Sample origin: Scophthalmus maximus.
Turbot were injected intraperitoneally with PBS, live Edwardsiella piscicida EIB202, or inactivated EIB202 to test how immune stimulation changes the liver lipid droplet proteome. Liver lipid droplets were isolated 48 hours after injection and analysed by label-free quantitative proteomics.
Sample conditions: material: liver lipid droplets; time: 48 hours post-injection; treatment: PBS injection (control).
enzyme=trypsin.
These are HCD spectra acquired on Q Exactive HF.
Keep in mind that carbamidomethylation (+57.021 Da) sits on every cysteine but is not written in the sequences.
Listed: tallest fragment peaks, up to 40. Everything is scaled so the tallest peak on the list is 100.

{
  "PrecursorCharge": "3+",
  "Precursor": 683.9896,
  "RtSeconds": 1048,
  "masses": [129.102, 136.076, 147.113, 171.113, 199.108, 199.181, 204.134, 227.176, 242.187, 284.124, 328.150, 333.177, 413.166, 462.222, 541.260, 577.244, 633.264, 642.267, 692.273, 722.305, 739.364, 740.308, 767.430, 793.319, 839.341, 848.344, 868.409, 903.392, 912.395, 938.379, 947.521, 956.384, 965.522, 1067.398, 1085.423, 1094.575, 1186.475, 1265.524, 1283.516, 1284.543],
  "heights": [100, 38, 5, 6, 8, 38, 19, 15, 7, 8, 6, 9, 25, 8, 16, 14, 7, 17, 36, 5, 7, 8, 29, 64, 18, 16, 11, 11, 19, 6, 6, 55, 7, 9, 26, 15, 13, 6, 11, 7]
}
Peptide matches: {"LLKPGEEPTEYTDDEEGK": "99%"}
PTMs: none
Calculated mass: 2048.9426 Da
Precursor error: +2.1 ppm
Explained intensity: 91%
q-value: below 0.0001
Protein match: Membrane-associated progesterone receptor component 1 (pgrmc1, A0A2U9B874)
Position in protein: 159-176
Species: Scophthalmus maximus
Residues the ladder does not order: P4-E7
Fragment assignments: 129.102 (y1-H2O); 136.076 (imm. Y); 147.113 (y1); 171.113 (internal-PT-CO); 199.108 (internal-PT); 199.181 (a2); 204.134 (y2); 227.176 (b2); 242.187 (internal-LK); 284.124 (internal-PGE); 328.150 (internal-EPT); 333.177 (y3); 413.166 (internal-PGEE); 462.222 (y4); 577.244 (y5); 633.264 (y11-H2O++); 642.267 (y11++); 692.273 (y6); 767.430 (b7); 793.319 (y7); 839.341 (y15-H2O++); 848.344 (y15++); 903.392 (y16-H2O++); 912.395 (y16++); 938.379 (y8-H2O); 947.521 (b9-H2O); 956.384 (y8); 965.522 (b9); 1085.423 (y9); 1094.575 (b10); 1186.475 (y10); 1265.524 (y11-H2O); 1283.516 (y11)